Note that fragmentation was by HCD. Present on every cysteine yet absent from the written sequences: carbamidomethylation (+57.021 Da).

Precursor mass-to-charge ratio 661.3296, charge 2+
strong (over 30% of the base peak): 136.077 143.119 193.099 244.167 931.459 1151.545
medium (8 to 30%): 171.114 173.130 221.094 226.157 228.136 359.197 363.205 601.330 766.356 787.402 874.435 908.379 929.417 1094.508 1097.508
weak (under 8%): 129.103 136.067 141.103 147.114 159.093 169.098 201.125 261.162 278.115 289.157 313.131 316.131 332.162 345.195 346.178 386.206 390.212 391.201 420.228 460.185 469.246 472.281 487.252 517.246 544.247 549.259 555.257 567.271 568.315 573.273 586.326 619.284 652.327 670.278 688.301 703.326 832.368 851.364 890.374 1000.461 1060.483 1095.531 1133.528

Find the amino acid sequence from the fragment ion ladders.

Precursor at m/z 661.3296 and 2+, hence neutral mass 1320.645 Da.

y series | from C-terminus | start H2O + H+ (19.018):
y1 147.114: +128.096 = K
y2 244.167: +97.053 = P
y3 359.197: +115.030 = D
y4 472.281: +113.084 = L/I
y5 601.330: +129.049 = E
y6 787.402: +186.072 = W
y7 874.435: +87.033 = S
y8 931.459: +57.024 = G
y10 1151.545: +220.086 = tentatively G + Y, order unknown
Going from the last y ion to the whole peptide (MH+): 170.11 = tentatively A + V, or G + L/I, order unknown

b series, N-terminal end first, starting from the mass of a proton (1.007):
b2 171.114: +170.107 = tentatively A + V, or G + L/I, order unknown
b3 228.136: +57.022 = G
b4 391.201: +163.065 = Y

Reading, N- to C-terminus: (170.107 Da)GYGSWELDPK (unresolved stretches are given as masses). Read L as L or I.

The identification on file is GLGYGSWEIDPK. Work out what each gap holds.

GL weighs 170.106, for the gap of 170.107.
The whole peptide comes to 1320.635 Da, against 1320.645 measured.

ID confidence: near certain, 99%
Peak assignments: y1-H2O+ (129.103); immonium Y (136.077); a2+ (143.119); y1+ (147.114); immonium W (159.093); b2+ (171.114); internal GY-CO (193.099); internal GY (221.094); y2-H2O+ (226.157); b3+ (228.136); y2+ (244.167); internal GYG (278.115); internal WE (316.131); y3+ (359.197); a4+ (363.205); b4+ (391.201); internal GSWE (460.185); y4+ (472.281); b6-H2O+ (517.246); internal WEID (544.247); y10-H2O++ (567.271); y5+ (601.330); precursor-H2O++ (652.327); b7-H2O+ (703.326); y6+ (787.402); b8-H2O+ (832.368); y7+ (874.435); y8+ (931.459); b10-H2O+ (1060.483); y10-H2O+ (1133.528); y10+ (1151.545)